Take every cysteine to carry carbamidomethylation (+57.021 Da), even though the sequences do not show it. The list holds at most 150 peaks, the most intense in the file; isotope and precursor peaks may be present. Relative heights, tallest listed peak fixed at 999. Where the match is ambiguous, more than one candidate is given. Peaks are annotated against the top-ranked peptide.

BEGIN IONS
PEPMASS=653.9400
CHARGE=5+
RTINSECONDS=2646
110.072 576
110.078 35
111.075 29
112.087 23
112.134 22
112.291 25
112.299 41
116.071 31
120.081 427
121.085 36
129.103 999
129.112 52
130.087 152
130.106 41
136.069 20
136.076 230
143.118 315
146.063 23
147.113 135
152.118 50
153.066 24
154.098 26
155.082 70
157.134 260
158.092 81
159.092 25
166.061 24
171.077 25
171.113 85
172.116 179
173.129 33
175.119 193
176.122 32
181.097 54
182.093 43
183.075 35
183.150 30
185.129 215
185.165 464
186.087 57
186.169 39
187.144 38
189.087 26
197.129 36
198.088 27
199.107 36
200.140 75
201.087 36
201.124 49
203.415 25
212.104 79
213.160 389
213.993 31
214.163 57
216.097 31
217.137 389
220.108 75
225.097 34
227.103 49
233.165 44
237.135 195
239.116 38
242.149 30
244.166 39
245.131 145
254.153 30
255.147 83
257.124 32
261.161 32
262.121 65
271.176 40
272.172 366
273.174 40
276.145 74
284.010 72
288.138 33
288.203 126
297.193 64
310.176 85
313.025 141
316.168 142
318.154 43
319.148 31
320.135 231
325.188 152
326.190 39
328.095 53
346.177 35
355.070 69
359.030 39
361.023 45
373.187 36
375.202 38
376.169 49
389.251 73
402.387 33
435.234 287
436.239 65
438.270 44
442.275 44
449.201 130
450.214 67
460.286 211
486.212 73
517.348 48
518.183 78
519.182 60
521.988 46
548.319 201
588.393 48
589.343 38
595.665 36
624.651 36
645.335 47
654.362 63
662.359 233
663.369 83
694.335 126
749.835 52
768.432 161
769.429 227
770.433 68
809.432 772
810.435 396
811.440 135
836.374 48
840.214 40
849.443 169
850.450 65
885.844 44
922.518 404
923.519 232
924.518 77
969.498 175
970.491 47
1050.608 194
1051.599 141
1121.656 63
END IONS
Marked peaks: 175.119 is y1 +R, 272.172 is y2 +P, 435.234 is y3 +Y, 548.319 is y4 +L, 662.359 is y5 +N, 809.432 is y6 +F, 922.518 is y7 +I, 1050.608 is y8 +K, 1121.656 is y9 +A, 158.092 is y1-NH3, 255.147 is y2-NH3, 645.335 is y5-NH3, 182.093 is b2-H2O, 319.148 is b3-H2O, 257.124 is internal NAA, 271.176 is internal AAK, 375.202 is internal IFN, 110.072 is Imm-H, 112.087 is Imm-R-NH3, 120.081 is Imm-F, 136.076 is Imm-Y, 111.075 is Imm-H 13C, 121.085 is Imm-F 13C, 176.122 is y1 13C, 273.174 is y2 13C, 436.239 is y3 13C, 810.435 is y6 13C, 811.440 is y6 13C2, 923.519 is y7 13C, 924.518 is y7 13C2
Interpretation: (carb)-GVHSGKMDENRFVAVTSTNAAKIFNLYPR
Estimated confidence: fairly confident
PTMs: carbamylation on the N-terminus
Calculated monoisotopic mass: 3264.6462 Da
Mass error: +5.3 ppm
Explained intensity: 36%
Protein match: Dihydropyrimidinase (DPYS, Q14117)
Residues: 363-391
Taxon: Homo sapiens
Measured neutral mass: 3264.664 Da
Order not shown by the fragments: G1-A20

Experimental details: Species of origin: Homo sapiens. The peptides result from digestion with trypsin. Acquired with HCD fragmentation.